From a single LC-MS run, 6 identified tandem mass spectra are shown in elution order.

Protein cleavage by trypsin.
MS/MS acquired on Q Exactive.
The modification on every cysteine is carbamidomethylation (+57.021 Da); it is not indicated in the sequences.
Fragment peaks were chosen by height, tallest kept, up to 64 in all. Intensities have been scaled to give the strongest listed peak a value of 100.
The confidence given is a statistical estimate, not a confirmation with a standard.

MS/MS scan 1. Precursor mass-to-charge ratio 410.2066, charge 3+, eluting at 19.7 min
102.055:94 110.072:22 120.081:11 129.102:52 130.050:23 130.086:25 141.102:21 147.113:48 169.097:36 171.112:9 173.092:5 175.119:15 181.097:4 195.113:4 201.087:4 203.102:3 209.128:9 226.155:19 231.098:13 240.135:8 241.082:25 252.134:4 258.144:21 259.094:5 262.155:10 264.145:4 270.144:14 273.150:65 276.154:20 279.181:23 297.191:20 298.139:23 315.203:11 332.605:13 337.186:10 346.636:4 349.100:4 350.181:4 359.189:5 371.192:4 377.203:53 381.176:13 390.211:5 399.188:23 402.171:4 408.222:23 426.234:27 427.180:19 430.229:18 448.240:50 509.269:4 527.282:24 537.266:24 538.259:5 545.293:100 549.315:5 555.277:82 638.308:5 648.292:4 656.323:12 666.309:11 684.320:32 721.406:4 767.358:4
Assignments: 147.113 y1 | 276.154 y2 | 448.240 y4 | 545.293 y5 | 273.150 y5++ | 226.155 b2 | 297.191 b3 | 426.234 b4 | 555.277 b5 | 684.320 b6 | 129.102 y1-H2O | 130.086 y1-NH3 | 258.144 y2-H2O | 430.229 y4-H2O | 527.282 y5-H2O | 264.145 y5-H2O++ | 656.323 y6-H2O | 209.128 b2-NH3 | 279.181 b3-H2O | 408.222 b4-H2O | 537.266 b5-H2O | 666.309 b6-H2O | 141.102 int PA-CO | 169.097 int PA | 173.092 int TA | 201.087 int AE | 231.098 int EE-CO | 241.082 int EE-H2O | 252.134 int PTA-H2O | 259.094 int EE | 270.144 int PTA | 298.139 int PAE | 399.188 int EPTA | 427.180 int PAEE | 102.055 E immonium
Leading candidate: KPAEEEPTAEK
Est. probability: 0.98

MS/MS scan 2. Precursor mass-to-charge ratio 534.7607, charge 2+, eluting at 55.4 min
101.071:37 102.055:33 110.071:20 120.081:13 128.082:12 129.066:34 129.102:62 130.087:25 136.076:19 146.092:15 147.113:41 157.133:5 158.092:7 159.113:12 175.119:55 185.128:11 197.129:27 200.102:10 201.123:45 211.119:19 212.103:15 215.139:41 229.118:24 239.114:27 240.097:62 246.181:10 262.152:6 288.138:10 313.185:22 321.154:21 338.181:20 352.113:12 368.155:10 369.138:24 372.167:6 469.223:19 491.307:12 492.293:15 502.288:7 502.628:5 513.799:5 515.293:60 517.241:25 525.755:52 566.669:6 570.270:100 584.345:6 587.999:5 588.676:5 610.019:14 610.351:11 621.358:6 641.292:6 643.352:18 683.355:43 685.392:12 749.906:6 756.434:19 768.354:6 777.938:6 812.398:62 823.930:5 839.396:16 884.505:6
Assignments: 175.119 y1 | 338.181 y2 | 469.223 y3 | 570.270 y4 | 683.355 y5 | 812.398 y6 | 158.092 y1-NH3 | 321.154 y2-NH3 | 239.114 b2-H2O | 240.097 b2-NH3 | 368.155 b3-H2O | 369.138 b3-NH3 | 101.071 a1 | 525.755 parent-H2O++ | 197.129 int IT-H2O | 215.139 int IT | 102.055 E immonium | 136.076 Y immonium
Leading candidate: QQEITMYR
Est. probability: 0.99

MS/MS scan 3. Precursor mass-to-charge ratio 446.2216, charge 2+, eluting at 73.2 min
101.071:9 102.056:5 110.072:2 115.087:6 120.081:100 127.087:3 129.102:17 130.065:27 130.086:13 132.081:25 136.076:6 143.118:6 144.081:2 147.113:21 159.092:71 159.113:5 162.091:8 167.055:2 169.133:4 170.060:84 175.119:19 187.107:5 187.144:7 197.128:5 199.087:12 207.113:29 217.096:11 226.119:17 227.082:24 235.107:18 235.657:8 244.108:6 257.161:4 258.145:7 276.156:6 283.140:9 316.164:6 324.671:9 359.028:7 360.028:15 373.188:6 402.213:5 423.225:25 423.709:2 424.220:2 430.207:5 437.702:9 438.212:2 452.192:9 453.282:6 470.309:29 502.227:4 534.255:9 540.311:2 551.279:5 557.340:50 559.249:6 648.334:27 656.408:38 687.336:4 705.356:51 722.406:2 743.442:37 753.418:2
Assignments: 147.113 y1 | 276.156 y2 | 423.225 y3 | 551.279 y4 | 648.334 y5 | 324.671 y5++ | 705.356 y6 | 244.108 b2 | 129.102 y1-H2O | 130.086 y1-NH3 | 258.145 y2-H2O | 534.255 y4-NH3 | 452.192 b4-NH3 | 283.140 int GPQ | 373.188 int PQF | 430.207 int GPQF | 502.227 int PQFE | 101.071 Q immonium | 102.056 E immonium | 120.081 F immonium | 159.092 W immonium
Leading candidate: WGPQFEK
Est. probability: 0.99
Another precursor seems to contribute: FSVSPVVR, 2+, precursor 445.76. Ions: 175.119 y1 | 235.107 b2 | 470.309 y4 | 557.340 y5 | 656.408 y6 | 743.442 y7

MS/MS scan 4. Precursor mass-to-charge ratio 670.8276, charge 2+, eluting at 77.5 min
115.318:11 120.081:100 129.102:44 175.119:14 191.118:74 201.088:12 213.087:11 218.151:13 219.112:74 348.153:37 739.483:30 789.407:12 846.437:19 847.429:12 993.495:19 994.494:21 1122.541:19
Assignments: 218.151 y2 | 789.407 y7 | 846.437 y8 | 993.495 y9 | 1122.541 y10 | 219.112 b2 | 348.153 b3 | 129.102 y1-H2O | 191.118 a2 | 201.088 int AE | 120.081 F immonium | 994.494 y9 isotope
Leading candidate: FAEFGSNQEIAK
Est. probability: 0.90

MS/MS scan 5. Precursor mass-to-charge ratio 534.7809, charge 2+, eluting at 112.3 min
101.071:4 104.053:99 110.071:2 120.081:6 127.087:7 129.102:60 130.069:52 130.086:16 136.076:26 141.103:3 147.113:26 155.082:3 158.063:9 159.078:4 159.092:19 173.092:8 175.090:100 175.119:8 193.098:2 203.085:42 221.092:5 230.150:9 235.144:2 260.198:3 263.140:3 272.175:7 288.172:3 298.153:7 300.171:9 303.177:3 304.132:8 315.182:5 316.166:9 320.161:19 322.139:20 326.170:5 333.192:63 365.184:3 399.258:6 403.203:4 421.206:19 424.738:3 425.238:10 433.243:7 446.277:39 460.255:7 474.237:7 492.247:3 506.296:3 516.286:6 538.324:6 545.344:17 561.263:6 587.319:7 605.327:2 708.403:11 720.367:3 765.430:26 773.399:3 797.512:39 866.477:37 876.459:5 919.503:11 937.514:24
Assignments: 147.113 y1 | 333.192 y2 | 446.277 y3 | 545.344 y4 | 708.403 y5 | 765.430 y6 | 866.477 y7 | 937.514 y8 | 203.085 b2 | 304.132 b3 | 129.102 y1-H2O | 130.086 y1-NH3 | 315.182 y2-H2O | 316.166 y2-NH3 | 424.738 y7-H2O++ | 919.503 y8-H2O | 460.255 y8-H2O++ | 175.090 a2 | 155.082 int AT-H2O | 159.078 int TG | 173.092 int AT | 193.098 int GY-CO | 221.092 int GY | 235.144 int YV-CO | 263.140 int YV | 272.175 int LW-CO | 300.171 int LW | 320.161 int GYV | 322.139 int TGY | 421.206 int TGYV | 433.243 int GYVL | 104.053 M immonium | 136.076 Y immonium | 159.092 W immonium
Leading candidate: MATGYVLWK
Est. probability: 0.99

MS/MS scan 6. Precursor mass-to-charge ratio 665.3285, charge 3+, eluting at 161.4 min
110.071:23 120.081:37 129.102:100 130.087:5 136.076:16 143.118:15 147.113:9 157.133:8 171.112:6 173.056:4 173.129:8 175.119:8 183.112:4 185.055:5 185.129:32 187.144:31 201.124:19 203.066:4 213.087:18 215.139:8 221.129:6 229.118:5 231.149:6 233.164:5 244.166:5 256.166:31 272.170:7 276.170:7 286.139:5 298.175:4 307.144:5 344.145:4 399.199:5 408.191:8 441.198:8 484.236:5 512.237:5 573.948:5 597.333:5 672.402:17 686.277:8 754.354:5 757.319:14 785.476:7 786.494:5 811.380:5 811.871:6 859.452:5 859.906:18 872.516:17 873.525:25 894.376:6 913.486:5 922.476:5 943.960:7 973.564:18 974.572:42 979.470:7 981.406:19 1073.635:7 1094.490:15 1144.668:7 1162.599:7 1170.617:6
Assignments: 147.113 y1 | 307.144 y2 | 408.191 y3 | 686.277 y5 | 757.319 y6 | 894.376 y7 | 981.406 y8 | 1094.490 y9 | 811.380 y14++ | 859.906 y15++ | 276.170 b2 | 129.102 y1-H2O | 130.087 y1-NH3 | 344.145 int DID | 441.198 int PDID | 512.237 int PDIDA | 110.071 H immonium | 120.081 F immonium | 136.076 Y immonium
Leading candidate: KFPDIDALISHAYDTCK
Est. probability: 0.99